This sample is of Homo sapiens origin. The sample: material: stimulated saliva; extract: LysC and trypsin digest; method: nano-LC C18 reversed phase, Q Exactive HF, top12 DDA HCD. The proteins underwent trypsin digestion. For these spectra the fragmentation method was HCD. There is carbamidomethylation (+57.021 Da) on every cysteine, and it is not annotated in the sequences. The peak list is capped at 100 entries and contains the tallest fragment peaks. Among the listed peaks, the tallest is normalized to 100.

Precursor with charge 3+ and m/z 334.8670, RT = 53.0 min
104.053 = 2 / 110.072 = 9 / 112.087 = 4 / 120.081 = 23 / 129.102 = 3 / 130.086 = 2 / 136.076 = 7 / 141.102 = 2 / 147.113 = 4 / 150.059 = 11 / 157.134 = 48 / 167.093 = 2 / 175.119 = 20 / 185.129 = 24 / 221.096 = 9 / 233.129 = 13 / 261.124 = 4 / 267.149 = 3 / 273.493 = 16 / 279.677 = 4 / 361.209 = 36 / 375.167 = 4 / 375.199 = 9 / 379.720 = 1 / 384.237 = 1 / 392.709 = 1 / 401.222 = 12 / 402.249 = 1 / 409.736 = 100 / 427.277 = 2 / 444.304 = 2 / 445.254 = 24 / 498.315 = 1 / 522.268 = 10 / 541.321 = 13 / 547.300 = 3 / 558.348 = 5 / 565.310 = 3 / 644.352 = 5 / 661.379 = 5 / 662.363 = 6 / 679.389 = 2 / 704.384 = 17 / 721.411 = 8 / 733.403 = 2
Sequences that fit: {"LAPYNIRR": "99%"}
Modified residues: none
Elemental formula: C45H75N15O11
Intensity explained: 77%
Backbone bonds with an ion: 6 of 7
Measured neutral mass: 1001.579 Da
Order not fixed by the main ion series: I6-R7
Peak labels:
  112.087 immonium R-NH3
  136.076 immonium Y
  157.134 a2
  175.119 y1
  185.129 b2
  233.129 internal-PY-CO
  261.124 internal-PY
  273.493 y6^3
  279.677 y4^2
  361.209 y5^2
  375.167 internal-PYN
  384.237 internal-NIR
  401.222 y6-NH3^2
  409.736 y6^2
  427.277 y3-NH3
  444.304 y3
  445.254 y7^2
  541.321 y4-NH3
  547.300 internal-YNIR
  558.348 y4
  644.352 internal-PYNIR
  704.384 y5-NH3
  721.411 y5